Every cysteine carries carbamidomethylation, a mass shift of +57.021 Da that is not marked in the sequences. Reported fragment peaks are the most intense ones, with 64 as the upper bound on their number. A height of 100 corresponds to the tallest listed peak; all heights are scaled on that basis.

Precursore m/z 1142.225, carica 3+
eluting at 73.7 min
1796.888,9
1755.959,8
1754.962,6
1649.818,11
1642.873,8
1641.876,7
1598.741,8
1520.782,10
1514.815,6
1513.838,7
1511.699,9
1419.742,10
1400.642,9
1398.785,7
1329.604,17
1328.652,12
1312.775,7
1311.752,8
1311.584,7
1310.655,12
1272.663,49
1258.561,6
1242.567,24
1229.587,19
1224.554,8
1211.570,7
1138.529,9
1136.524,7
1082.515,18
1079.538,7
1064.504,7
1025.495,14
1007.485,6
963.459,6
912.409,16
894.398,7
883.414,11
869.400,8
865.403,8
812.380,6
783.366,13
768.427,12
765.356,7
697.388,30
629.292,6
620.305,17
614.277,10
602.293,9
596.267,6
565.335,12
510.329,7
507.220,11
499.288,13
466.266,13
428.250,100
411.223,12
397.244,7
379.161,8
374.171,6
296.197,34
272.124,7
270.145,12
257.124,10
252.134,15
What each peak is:
428.250	y4
499.288	y5
697.388	y7
768.427	y8
1310.655	y14
379.161	b3
507.220	b4
620.305	b5
783.366	b6
912.409	b7
1025.495	b8
1082.515	b9
1229.587	b10
1328.652	b11
411.223	y4-NH3
602.293	b5-H2O
765.356	b6-H2O
894.398	b7-H2O
1007.485	b8-H2O
1064.504	b9-H2O
1211.570	b10-H2O
252.134	APT-H2O internal
257.124	QQ internal
270.145	APT internal
296.197	PVV internal
374.171	PFE internal
466.266	PTAPV internal
565.335	PTAPVV internal
629.292	PFEGPT internal
Putative IDs:
1. SYQQLYELGFVASPFEGPTPTGTN[Deamidated]AAPTAPVVN (more likely than not)

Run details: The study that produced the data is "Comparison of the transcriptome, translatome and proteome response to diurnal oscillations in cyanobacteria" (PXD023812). Organism(s): Synechocystis sp. PCC 6803 substr. GT-I. Conditions of this sample: strain: PCC 6803 substrain GT-I; material: cells; medium: BG-11; setting: turbidostat photobioreactor, artificial day-night light regime, 7% CO2. Protein cleavage by trypsin. Fragmentation: HCD; instrument: Q Exactive HF.